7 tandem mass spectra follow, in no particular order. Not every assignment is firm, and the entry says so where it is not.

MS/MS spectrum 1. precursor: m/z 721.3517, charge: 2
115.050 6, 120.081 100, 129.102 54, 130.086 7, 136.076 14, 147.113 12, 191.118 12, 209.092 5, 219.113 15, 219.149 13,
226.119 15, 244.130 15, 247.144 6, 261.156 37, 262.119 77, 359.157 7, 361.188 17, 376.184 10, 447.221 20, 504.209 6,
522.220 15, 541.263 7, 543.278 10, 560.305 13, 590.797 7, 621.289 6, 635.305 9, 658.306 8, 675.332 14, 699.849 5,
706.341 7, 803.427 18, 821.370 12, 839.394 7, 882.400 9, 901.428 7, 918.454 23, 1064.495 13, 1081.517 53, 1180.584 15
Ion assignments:
y1 +K 147.113
y2 +N 261.156
y3 +D 376.184
y4 +A 447.221
y5 +I 560.305
y6 +D 675.332
y7 +K 803.427
y8 +D 918.454
y9 +Y 1081.517
y9²⁺ 541.263
y1-H2O 129.102
y1-NH3 130.086
y2-NH3 244.130
y3-NH3 359.157
y5-NH3 543.278
y6-NH3 658.306
y8-NH3 901.428
y9-NH3 1064.495
internal-FV-CO 219.149
internal-FV 247.144
internal-YDKD 522.220
imm. F 120.081
imm. Y 136.076
Leading candidate: [Acetyl]-AFVYDKDIADNK as its M+1 isotope
Estimated probability: 90%
Close rivals: none found
PTMs: acetylation on the N-terminus
Elemental formula: C65H97N15O22
Intensity explained: 67%
Order not fixed by the main ion series: A1-V3

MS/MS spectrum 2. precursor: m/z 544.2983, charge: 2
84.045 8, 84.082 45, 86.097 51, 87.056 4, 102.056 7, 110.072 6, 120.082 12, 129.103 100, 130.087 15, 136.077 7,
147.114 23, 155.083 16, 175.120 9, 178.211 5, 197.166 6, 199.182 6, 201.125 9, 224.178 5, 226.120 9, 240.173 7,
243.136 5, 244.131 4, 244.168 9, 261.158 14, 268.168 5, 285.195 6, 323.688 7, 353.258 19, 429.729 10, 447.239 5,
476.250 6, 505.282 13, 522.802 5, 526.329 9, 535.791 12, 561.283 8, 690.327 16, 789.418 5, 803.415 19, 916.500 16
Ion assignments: nothing assigned
Leading candidate: unassigned

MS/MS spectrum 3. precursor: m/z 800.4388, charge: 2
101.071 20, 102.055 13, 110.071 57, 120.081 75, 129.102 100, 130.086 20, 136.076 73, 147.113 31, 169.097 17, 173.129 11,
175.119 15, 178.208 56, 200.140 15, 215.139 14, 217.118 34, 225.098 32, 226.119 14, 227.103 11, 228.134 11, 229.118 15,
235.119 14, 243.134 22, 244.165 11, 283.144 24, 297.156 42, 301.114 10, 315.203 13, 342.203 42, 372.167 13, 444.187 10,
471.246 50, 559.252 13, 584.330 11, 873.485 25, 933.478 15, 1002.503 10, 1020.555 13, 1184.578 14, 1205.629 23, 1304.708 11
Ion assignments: nothing assigned
Leading candidate: not identified

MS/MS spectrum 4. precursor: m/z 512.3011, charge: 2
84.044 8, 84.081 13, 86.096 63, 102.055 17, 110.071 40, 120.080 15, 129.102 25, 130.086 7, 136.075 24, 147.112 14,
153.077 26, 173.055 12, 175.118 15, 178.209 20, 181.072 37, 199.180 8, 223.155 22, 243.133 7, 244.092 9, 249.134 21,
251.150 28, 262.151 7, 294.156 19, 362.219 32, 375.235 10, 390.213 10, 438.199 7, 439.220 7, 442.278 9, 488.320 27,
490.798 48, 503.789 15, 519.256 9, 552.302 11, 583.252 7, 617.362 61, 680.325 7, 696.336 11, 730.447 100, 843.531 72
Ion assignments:
y1 +R 175.118
y2 +S 262.151
y3 +I 375.235
y4 +L 488.320
y5 +E 617.362
y6 +L 730.447
y7 +L 843.531
internal-LE 243.133
imm. E-H2O 84.044
imm. L/I 86.096
imm. E 102.055
imm. H 110.071
Leading candidate: [Acetyl]-HLLELISR as its M+1 isotope
Estimated probability: 90%
Close rivals: none found
PTMs: acetylation on the N-terminus
Elemental formula: C46H79N13O13
Intensity explained: 47%
Order not fixed by the main ion series: none

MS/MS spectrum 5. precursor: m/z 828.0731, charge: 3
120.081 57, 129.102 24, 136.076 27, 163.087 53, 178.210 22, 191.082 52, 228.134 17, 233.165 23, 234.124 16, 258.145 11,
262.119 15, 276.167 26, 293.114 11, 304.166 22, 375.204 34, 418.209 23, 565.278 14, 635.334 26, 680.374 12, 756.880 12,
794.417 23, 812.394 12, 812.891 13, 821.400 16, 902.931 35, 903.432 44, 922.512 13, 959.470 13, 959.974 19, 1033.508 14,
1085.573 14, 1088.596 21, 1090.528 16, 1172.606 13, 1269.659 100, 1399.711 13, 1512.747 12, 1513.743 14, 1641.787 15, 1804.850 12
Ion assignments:
y2 +TR 276.167
y5 +FKE 680.374
y6 +N 794.417
y7 +K 922.512
y8 +Y 1085.573
y9 +S 1172.606
y10 +P 1269.659
y10²⁺ 635.334
y12 +NE 1512.747
y12²⁺ 756.880
y13 +E 1641.787
y13²⁺ 821.400
y14 +Y 1804.850
y14²⁺ 902.931
y15²⁺ +L 959.470
y17²⁺ +N[Deamidated]F 1090.528
y13-H2O²⁺ 812.394
y13-NH3²⁺ 812.891
internal-NF-CO 234.124
internal-KE 258.145
internal-NF 262.119
internal-YE 293.114
imm. F 120.081
imm. Y 136.076
y14²⁺ 13C 903.432
y15²⁺ 13C 959.974
y12 13C 1513.743
Leading candidate: [Acetyl]-FIN[Deamidated]FLYENEPSYKNFKETR
Estimated probability: 98%
Close rivals: none found
PTMs: acetylation on the N-terminus and deamidation on N3
Elemental formula: C116H164N26O35
Precursor mass error: +4.9 ppm
Intensity explained: 64%
Order not fixed by the main ion series: F1-I2, N3-F4, N8-E9, F15-E17, T18-R19

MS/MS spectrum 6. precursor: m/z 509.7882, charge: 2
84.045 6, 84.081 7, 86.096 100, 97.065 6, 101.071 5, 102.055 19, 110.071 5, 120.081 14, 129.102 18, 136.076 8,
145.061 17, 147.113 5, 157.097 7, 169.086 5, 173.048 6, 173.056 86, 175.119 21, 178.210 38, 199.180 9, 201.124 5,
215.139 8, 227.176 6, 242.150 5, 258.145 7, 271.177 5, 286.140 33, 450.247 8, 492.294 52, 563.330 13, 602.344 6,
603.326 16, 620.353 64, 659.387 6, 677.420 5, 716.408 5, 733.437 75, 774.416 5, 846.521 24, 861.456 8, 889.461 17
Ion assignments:
y1 +R 175.119
y4 +GFL 492.294
y5 +Q 620.353
y6 +L 733.437
y7 +I 846.521
y2-NH3 271.177
y5-NH3 603.326
y6-NH3 716.408
internal-IL-CO 199.180
internal-IL 227.176
internal-LQ 242.150
imm. E-H2O 84.045
imm. L/I 86.096
imm. Q 101.071
imm. E 102.055
imm. F 120.081
Leading candidate: [Acetyl]-EILQGFLR as its M+1 isotope
Estimated probability: 90%
Close rivals: none found
PTMs: acetylation on the N-terminus
Elemental formula: C47H76N12O13
Intensity explained: 57%
Order not fixed by the main ion series: G5-L7

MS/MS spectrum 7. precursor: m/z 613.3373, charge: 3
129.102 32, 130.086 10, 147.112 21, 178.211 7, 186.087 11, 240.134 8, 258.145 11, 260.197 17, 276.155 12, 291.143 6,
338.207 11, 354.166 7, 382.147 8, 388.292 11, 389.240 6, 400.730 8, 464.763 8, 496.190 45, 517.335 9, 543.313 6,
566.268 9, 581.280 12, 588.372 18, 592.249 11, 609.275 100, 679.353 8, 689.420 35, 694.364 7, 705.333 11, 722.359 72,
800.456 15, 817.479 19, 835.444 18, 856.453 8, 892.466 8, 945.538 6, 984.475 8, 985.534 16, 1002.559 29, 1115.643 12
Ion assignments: nothing assigned
Leading candidate: unidentified

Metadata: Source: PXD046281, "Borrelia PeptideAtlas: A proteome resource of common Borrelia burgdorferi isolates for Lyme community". Sample organism: Borreliella burgdorferi.